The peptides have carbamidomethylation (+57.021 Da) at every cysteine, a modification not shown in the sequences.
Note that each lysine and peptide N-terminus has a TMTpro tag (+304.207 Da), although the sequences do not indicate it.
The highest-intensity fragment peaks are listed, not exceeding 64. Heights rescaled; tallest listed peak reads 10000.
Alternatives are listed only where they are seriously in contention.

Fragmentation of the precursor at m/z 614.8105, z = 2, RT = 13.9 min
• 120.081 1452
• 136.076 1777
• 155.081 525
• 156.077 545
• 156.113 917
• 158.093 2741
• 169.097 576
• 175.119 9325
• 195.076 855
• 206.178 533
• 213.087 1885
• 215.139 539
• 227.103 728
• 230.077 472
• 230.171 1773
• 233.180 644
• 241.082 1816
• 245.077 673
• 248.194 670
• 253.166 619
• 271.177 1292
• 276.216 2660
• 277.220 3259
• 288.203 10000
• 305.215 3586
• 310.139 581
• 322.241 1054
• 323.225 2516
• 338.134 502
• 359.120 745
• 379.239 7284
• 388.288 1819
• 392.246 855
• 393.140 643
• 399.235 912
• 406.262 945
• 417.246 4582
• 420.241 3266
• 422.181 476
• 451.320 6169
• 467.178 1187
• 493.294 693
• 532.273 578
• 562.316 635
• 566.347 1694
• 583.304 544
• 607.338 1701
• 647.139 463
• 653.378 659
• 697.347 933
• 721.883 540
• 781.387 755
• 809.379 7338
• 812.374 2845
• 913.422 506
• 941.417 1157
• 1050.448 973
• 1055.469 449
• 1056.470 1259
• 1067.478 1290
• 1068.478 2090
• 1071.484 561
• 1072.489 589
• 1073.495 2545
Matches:
  DYNDEIR 99%
Elemental formula: C46[13C]7H82N12[15N]2O19 | Calculated monoisotopic mass: 1227.6056 Da | Error: +0.7 ppm | Backbone bonds with an ion: 6 of 6 | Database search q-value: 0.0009 | Order not shown by the fragments: none
Identified fragments: 288.203 (y2) | 175.119 (y1) | 809.379 (y6) | 417.246 (y3) | 305.215 (whole tag) | 420.241 (b1) | 812.374 (b4) | 158.093 (y1-17) | 136.076 (Y immonium) | 271.177 (y2-17) | 941.417 (b5) | 697.347 (b3) | 399.235 (y3-18) | 392.246 (a1) | 359.120 (internal-NDE) | 245.077 (internal-DE) | 393.140 (internal-YND) | 532.273 (y4) | 583.304 (b2) | 913.422 (a5) | 230.077 (internal-ND)

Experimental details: Organism(s): Rattus norvegicus. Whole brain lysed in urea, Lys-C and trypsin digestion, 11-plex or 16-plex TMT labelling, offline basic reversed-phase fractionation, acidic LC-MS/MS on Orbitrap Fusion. Sample conditions: material: whole brain. Digested with trypsin. Instrument: Orbitrap Fusion; fragmentation: HCD.